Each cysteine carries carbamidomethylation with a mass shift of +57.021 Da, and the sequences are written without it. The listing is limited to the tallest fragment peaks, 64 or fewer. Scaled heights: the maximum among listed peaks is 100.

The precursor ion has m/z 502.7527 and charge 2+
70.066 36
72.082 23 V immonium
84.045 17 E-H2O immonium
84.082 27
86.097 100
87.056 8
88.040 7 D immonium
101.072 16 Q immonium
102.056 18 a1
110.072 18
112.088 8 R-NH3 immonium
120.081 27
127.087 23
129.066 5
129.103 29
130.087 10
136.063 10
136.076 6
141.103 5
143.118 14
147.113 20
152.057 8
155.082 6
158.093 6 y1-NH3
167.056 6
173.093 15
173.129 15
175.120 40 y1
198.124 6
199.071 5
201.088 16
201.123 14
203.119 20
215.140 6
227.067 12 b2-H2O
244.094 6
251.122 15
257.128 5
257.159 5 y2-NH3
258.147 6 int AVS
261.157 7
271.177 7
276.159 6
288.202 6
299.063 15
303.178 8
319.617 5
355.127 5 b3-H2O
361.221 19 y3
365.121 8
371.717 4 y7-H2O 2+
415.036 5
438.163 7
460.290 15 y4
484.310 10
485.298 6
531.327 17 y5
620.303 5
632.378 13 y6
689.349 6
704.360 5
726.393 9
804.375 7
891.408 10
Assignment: EDQTAVSVR - 0.99
Modifications: none; Monoisotopic mass: 1003.4934 Da; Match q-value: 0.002; Taxon: Homo sapiens; Stretches of unproven order: E1-Q3, S7-V8

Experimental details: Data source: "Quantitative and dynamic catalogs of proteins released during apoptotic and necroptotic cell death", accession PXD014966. Derived from Homo sapiens. Recorded for this sample: time: 7 h; method: label-free. The protein sample was treated with trypsin for digestion. The technique used to fragment the peptides was HCD.